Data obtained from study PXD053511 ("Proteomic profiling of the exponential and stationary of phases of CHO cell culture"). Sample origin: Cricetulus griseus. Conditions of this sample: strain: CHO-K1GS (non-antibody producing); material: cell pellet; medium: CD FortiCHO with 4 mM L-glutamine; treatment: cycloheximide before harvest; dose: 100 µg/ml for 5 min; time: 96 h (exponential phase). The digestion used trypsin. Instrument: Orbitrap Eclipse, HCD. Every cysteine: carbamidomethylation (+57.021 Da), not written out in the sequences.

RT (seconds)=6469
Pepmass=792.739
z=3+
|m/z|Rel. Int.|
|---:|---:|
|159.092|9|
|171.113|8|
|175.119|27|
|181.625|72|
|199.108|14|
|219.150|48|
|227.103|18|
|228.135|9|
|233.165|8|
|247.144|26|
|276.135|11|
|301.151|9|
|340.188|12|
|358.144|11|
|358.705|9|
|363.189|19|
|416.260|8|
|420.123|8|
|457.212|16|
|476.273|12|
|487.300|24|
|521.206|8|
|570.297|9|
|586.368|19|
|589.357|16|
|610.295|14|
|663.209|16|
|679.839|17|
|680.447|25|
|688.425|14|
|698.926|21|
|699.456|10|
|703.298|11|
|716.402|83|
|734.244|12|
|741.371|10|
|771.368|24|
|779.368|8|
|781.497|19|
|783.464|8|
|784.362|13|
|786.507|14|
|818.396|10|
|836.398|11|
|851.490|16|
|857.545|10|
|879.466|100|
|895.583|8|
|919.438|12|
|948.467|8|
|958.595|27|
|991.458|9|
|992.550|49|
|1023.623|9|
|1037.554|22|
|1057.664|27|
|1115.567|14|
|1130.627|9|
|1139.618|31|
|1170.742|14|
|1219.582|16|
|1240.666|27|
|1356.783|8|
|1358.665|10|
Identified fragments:
m/z 716.402: y6
m/z 358.705: y6²⁺
m/z 879.466: y7 +Y
m/z 992.550: y8 +I
m/z 1139.618: y9 +F
m/z 1240.666: y10 +T
m/z 247.144: b2 +FV
m/z 836.398: b9
m/z 919.438: b10-H2O
m/z 1219.582: b13-H2O
m/z 219.150: a2
m/z 228.135: int(AGV)
m/z 301.151: int(TAQ)
m/z 358.144: int(PME)
m/z 457.212: int(PMEV)
m/z 521.206: int(YPME)
m/z 570.297: int(PMEVL)
Peptide call: FVSGSMAGVTAQTFIYPMEVLK
Confidence: fairly confident, 90%
Formula: C109H170N24O31S2; Monoisotopic mass: 2375.1905 Da; Explained intensity: 40%; Residues the ladder does not order: F1-V2, S3-V9, T10-Q12, P17-K22